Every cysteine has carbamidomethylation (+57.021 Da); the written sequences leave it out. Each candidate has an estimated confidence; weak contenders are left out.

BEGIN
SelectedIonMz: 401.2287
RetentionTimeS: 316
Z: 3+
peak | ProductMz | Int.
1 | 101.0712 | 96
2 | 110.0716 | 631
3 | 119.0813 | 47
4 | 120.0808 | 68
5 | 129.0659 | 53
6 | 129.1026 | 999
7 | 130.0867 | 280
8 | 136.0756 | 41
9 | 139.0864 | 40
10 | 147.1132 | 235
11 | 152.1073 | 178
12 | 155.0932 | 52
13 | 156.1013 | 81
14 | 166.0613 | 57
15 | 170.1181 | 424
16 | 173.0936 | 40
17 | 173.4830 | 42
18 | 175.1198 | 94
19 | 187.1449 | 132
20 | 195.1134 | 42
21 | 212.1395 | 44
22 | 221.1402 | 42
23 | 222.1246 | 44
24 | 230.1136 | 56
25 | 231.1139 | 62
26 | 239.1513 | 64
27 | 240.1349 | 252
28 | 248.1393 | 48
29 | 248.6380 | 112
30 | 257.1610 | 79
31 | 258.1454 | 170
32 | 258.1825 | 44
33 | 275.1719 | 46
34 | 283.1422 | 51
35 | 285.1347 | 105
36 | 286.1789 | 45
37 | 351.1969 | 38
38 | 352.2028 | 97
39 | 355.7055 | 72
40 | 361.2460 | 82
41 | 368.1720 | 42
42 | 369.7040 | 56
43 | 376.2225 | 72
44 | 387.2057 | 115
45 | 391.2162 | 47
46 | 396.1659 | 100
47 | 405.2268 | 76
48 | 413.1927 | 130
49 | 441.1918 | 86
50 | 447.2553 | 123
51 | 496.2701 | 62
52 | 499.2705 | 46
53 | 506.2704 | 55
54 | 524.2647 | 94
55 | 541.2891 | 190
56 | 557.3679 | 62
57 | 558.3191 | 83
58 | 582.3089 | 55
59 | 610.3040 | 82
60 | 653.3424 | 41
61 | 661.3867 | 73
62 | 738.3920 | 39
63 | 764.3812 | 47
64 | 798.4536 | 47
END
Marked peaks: 101.0712 = immonium Q; 110.0716 = immonium H; 120.0808 = b2-H2O++; 129.1026 = y1-H2O+; 130.0867 = y1-NH3+; 147.1132 = y1+; 239.1513 = b2-H2O+; 240.1349 = b2-NH3+; 257.1610 = b2+; 258.1454 = y2-NH3+; 275.1719 = y2+; 369.7040 = b5-NH3++; 376.2225 = y3+; 387.2057 = b3-NH3+; 391.2162 = y6-NH3++; 405.2268 = b6-NH3++; 413.1927 = internal-QFH; 447.2553 = y4+; 499.2705 = internal-FHK[hydroxyisobutyryl]; 524.2647 = b4-NH3+; 541.2891 = b4+; 661.3867 = y5+; 738.3920 = b5-NH3+; 798.4536 = y6+
Peptide candidates: {"KQFHK[hydroxyisobutyryl]ATQK": 0.90}
Mods: hydroxyisobutyrylation on K5; Monoisotopic mass: 1200.6615 Da; Precursor mass error: +2.3 ppm; Explained intensity: 57%; Cleavages seen: 7 of 8; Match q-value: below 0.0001; Organism: Mus musculus; Observed mass: 1200.664 Da; Residues the ladder does not order: K1-Q2

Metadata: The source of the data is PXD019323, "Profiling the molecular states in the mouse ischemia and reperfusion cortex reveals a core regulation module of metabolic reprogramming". Derived from Mus musculus. Proteolysis: trypsin. Instrument: Q Exactive Plus (fragmentation by HCD).